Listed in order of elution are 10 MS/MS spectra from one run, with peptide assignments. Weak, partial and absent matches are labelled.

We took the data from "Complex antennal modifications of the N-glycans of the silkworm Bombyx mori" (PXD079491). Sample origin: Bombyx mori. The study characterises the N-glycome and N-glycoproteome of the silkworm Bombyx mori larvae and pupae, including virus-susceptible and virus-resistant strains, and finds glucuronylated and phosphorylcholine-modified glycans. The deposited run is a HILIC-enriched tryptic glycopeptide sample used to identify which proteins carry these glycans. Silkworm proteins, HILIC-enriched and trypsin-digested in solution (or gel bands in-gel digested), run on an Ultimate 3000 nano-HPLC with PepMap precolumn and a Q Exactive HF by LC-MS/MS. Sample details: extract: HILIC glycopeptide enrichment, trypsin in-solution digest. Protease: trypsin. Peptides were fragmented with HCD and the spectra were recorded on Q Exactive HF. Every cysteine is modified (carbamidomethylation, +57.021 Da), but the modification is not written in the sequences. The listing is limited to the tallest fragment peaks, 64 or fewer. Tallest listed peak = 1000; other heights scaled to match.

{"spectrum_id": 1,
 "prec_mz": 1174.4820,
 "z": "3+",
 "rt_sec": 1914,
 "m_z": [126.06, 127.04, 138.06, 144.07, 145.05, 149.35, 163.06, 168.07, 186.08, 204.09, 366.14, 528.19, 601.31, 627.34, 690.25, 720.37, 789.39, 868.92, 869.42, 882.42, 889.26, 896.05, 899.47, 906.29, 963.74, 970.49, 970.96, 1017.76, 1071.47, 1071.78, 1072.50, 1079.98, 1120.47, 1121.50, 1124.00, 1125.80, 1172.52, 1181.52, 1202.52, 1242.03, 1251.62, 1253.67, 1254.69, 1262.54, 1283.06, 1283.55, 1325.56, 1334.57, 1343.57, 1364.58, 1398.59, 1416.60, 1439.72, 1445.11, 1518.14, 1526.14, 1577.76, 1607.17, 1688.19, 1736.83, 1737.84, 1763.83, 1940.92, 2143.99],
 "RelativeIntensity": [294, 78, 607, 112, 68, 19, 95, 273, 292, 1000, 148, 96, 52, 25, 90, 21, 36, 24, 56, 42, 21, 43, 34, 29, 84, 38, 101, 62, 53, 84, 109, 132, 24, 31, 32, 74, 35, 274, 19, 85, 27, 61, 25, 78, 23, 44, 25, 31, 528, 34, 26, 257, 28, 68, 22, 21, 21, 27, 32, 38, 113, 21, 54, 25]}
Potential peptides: unidentified

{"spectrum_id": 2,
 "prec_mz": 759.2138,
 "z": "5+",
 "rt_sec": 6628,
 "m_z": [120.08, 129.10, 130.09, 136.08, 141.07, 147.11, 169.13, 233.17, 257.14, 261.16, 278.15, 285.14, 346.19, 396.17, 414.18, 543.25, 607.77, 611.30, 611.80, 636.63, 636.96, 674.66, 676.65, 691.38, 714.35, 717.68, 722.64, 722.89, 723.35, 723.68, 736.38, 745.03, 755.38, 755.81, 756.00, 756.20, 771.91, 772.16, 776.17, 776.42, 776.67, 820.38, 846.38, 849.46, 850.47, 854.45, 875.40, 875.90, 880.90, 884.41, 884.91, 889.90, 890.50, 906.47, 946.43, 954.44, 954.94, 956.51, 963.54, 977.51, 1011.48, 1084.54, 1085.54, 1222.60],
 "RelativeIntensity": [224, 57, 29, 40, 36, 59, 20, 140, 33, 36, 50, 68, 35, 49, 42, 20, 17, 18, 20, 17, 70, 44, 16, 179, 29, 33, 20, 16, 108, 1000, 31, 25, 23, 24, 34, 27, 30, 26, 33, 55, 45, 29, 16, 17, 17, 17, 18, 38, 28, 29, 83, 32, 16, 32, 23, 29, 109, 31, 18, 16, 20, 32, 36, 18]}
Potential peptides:
1. HFEPPPSTITLRPQPPVHQKPSPVFASQPAAASFK (possible)
Matched peaks: {"imm. F": 120.08, "y7": 691.38, "b2": 285.14, "y1": 147.11, "y1-H2O": 129.10, "b3-H2O": 396.17, "b3": 414.18, "y7++": 346.19, "precursor-NH3^5 iso1": 756.00, "a2": 257.14, "y9": 906.47, "y1-NH3": 130.09, "precursor-NH3^5 iso2": 756.20, "precursor-NH3^5": 755.81, "b8-H2O": 875.40, "y10": 977.51}

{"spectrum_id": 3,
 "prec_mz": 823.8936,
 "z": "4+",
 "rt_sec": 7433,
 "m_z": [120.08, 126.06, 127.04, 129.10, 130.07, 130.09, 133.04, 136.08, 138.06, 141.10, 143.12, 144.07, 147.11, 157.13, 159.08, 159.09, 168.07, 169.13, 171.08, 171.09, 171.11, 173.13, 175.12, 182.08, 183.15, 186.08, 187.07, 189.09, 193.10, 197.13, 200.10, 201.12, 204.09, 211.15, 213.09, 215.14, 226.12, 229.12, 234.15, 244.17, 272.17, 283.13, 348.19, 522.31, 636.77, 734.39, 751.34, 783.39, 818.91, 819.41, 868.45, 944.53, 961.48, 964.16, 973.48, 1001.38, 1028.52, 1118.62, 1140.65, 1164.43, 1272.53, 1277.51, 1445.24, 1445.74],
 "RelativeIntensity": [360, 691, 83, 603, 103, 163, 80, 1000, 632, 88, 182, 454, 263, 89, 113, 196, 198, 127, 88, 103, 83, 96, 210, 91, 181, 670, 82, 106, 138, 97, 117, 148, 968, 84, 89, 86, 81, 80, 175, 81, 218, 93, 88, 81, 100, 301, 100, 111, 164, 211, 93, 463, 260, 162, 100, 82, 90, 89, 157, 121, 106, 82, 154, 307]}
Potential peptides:
1. TGDGSHPVWGYDVGEVATEDKTDTTNLVNSK (probable)
PTMs: none | Chemical formula: C140H214N38O54
Matched peaks: {"imm. Y": 136.08, "y1-H2O": 129.10, "y1": 147.11, "y18++": 961.48, "y15++ iso1": 819.41, "imm. W": 159.09, "y2": 234.15, "y15++": 818.91, "y1-NH3": 130.09, "b2": 159.08, "y14++": 783.39, "b12": 1272.53, "b8": 751.34, "b12++": 636.77, "y16++": 868.45, "y3": 348.19}

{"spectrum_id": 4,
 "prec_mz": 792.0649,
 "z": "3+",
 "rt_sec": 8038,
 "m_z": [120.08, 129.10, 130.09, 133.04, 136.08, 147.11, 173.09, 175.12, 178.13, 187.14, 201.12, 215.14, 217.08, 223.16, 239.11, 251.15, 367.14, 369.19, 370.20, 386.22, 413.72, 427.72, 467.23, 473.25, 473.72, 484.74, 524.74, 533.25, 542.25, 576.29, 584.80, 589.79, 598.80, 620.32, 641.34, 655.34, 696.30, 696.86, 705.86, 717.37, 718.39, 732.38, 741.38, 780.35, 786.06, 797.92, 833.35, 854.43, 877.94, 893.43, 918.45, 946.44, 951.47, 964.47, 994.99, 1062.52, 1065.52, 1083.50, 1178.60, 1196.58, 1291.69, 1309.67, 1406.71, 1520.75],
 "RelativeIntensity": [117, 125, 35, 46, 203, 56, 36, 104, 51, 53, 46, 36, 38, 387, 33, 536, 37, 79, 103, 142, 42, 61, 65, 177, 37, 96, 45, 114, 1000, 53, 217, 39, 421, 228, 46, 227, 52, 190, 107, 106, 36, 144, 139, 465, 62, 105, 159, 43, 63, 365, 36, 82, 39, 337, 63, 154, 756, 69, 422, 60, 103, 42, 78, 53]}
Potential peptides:
1. HLHTLDHNDIITALCFSPNR (confident)
PTMs: only the fixed ones | Chemical formula: C103H160N32O31S
Matched peaks: {"b9++": 542.25, "y9": 1065.52, "b2": 251.15, "y6": 780.35, "y10": 1178.60, "b10++": 598.80, "a2": 223.16, "y7": 893.43, "y8": 964.47, "y5": 620.32, "b11++": 655.34, "b12-H2O++": 696.86, "y4": 473.25, "y18++": 1062.52, "b13-H2O++": 732.38, "y3": 386.22, "b13++": 741.38, "imm. F": 120.08, "b9-H2O++": 533.25, "b12++": 705.86, "b6": 717.37, "b14++": 797.92, "y1": 175.12, "b3-H2O": 370.20, "y11": 1291.69, "b8++": 484.74, "y3-NH3": 369.19, "y12": 1406.71, "b9": 1083.50, "internal HTLD": 467.23, "b15++": 877.94, "b17++": 994.99, "precursor-H2O+++": 786.06, "b7++": 427.72, "b10": 1196.58, "internal TL-CO": 187.14, "y13": 1520.75, "imm. C(cam)": 133.04, "b7": 854.43, "b11": 1309.67, "b16++": 951.47, "internal DHN": 367.14, "internal TL": 215.14, "internal TA": 173.09, "internal HT": 239.11}

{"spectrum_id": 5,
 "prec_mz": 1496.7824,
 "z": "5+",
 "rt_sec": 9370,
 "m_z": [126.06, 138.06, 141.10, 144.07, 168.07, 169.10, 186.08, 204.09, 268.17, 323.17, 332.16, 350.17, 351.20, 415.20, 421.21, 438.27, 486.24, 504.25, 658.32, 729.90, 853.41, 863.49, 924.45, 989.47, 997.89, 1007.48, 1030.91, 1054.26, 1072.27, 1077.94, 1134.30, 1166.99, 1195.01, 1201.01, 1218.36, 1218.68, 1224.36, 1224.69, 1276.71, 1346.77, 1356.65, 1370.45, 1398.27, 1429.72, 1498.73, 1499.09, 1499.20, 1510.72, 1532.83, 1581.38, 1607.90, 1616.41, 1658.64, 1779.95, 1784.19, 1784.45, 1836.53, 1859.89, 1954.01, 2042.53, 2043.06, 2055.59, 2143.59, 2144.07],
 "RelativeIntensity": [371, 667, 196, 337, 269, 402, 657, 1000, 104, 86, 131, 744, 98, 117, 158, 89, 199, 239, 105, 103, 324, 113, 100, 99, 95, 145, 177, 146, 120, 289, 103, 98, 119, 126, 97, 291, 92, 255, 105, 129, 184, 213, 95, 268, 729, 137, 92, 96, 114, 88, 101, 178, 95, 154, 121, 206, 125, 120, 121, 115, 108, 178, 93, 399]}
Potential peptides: unidentified

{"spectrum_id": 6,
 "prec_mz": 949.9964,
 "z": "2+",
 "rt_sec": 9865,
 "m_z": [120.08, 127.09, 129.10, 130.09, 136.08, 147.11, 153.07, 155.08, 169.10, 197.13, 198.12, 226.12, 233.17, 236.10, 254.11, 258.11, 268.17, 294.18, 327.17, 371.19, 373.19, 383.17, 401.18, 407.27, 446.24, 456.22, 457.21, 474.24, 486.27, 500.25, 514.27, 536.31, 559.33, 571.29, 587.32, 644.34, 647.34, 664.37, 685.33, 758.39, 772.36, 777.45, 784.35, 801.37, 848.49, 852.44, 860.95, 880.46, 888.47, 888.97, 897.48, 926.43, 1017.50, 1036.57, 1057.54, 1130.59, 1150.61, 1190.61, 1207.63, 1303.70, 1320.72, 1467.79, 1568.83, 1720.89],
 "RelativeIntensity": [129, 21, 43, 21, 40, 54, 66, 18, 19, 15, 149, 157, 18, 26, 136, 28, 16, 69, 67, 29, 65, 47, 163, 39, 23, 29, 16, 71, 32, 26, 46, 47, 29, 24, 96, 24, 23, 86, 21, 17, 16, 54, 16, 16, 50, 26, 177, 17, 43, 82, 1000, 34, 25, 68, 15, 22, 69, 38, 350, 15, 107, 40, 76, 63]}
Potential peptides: unknown

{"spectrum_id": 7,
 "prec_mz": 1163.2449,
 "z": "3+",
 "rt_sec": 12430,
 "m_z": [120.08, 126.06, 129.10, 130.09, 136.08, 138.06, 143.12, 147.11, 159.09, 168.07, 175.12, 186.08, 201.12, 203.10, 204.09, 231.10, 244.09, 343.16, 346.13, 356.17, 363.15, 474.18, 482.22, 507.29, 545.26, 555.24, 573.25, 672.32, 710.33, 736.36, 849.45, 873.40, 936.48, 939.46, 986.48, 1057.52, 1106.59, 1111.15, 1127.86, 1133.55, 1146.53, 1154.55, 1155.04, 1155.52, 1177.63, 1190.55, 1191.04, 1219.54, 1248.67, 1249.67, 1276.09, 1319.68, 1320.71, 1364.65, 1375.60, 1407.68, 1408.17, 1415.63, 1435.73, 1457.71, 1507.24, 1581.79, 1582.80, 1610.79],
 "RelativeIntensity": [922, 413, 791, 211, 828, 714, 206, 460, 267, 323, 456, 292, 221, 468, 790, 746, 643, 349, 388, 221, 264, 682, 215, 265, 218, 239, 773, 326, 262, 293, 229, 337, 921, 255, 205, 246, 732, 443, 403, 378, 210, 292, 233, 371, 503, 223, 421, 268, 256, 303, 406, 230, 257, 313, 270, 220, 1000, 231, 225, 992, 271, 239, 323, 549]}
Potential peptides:
1. FAHLSESLDEIHVDANVPWGEDTLFTLEFR (possible)
Matched peaks: {"y25-H2O++": 1457.71, "imm. F": 120.08, "y13": 1610.79, "y1": 175.12, "imm. W": 159.09, "b17++": 939.46, "b3": 356.17}

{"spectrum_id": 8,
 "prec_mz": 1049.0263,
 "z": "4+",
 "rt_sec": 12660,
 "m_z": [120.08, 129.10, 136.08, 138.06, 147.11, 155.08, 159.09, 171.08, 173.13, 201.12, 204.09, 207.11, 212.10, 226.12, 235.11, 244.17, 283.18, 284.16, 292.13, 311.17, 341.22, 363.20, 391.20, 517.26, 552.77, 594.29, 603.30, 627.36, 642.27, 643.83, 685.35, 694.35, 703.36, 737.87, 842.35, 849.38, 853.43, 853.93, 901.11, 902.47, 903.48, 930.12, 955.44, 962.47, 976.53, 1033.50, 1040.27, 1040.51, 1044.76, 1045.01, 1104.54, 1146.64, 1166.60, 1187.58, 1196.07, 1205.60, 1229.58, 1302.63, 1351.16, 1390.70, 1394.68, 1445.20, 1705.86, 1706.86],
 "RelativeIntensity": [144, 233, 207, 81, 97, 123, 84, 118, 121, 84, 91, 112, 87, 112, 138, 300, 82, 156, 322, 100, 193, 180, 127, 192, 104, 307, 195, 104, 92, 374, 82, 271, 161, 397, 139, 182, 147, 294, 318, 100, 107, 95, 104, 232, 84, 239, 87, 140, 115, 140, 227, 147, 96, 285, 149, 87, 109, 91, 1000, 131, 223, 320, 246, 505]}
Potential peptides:
1. MPGITSFDLAATVTSPGGVSEDAEIQEVEDGLYSVHFVPK (probable)
PTMs: none | Chemical formula: C186H286N44O64S
Matched peaks: {"y25++": 1351.16, "y27++": 1445.20, "y25+++": 901.11, "y2": 244.17, "b12-H2O": 1187.58, "b10": 1033.50, "y1-H2O": 129.10, "b9": 962.47, "b11": 1104.54, "y26++": 1394.68, "imm. Y": 136.08, "b8": 849.38, "y21++": 1196.07, "y10": 1146.64, "imm. F": 120.08, "precursor-NH3++++ iso1": 1045.01, "internal SF": 235.11, "y12": 1390.70, "internal PG": 155.08, "internal TV-CO": 173.13, "precursor-NH3++++": 1044.76, "internal SF-CO": 207.11, "y5": 627.36, "internal PGGV": 311.17, "y1": 147.11, "y26+++": 930.12, "y24++": 1302.63, "internal PGG": 212.10, "b12": 1205.60, "internal TV": 201.12, "y8": 976.53}

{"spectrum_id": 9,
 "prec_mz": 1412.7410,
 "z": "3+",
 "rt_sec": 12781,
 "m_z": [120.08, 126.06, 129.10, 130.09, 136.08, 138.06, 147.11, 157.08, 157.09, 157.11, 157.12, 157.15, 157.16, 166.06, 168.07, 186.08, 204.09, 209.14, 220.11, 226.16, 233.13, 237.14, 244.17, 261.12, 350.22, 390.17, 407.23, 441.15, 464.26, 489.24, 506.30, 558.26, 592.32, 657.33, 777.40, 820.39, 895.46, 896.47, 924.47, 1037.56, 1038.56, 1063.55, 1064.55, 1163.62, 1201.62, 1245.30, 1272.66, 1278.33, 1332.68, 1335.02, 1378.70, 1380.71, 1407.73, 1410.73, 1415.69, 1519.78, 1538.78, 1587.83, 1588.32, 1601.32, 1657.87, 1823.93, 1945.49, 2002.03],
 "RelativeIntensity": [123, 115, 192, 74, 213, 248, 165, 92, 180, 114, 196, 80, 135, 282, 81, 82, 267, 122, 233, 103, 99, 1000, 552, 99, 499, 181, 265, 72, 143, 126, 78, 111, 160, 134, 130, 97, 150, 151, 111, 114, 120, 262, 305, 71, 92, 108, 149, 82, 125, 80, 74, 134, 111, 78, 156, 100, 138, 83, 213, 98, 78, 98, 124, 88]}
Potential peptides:
1. VHLNQGQFLYAFYIAVIQRPDCHGFVVPAPYEVYPK (probable)
PTMs: only the fixed ones | Chemical formula: C202H291N49O50S | Species: Bombyx mori
Matched peaks: {"b2": 237.14, "y2": 244.17, "b3": 350.22, "y9 iso1": 1064.55, "y3": 407.23, "y9": 1063.55, "imm. Y": 136.08, "y1-H2O": 129.10, "internal PYE": 390.17, "y1": 147.11, "b5": 592.32, "y7 iso1": 896.47, "y7": 895.46, "b4": 464.26, "internal PAPYEV": 657.33, "b7": 777.40, "internal PYEV": 489.24, "imm. F": 120.08, "a2": 209.14, "b9 iso1": 1038.56, "b9": 1037.56, "b8": 924.47, "internal PAPYE": 558.26, "y2-H2O": 226.16, "internal PY-CO": 233.13, "internal PY": 261.12, "y4": 506.30, "y1-NH3": 130.09}

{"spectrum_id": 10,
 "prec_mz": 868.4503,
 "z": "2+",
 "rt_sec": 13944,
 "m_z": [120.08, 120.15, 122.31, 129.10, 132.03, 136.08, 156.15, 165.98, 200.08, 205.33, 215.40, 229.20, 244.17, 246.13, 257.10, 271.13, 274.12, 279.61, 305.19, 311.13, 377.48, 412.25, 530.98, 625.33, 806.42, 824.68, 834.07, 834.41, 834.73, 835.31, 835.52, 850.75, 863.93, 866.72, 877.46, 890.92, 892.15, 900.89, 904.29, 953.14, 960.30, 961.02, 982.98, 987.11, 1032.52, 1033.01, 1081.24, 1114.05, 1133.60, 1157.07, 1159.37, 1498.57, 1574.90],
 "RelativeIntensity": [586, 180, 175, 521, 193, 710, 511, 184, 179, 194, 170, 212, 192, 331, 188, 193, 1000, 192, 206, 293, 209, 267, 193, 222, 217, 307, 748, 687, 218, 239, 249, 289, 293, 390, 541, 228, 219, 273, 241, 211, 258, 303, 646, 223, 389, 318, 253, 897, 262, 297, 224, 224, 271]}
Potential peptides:
1. KVLEDGMAISDWFPK (possible)
Matched peaks: {"imm. F": 120.08, "y1-H2O": 129.10, "y2": 244.17}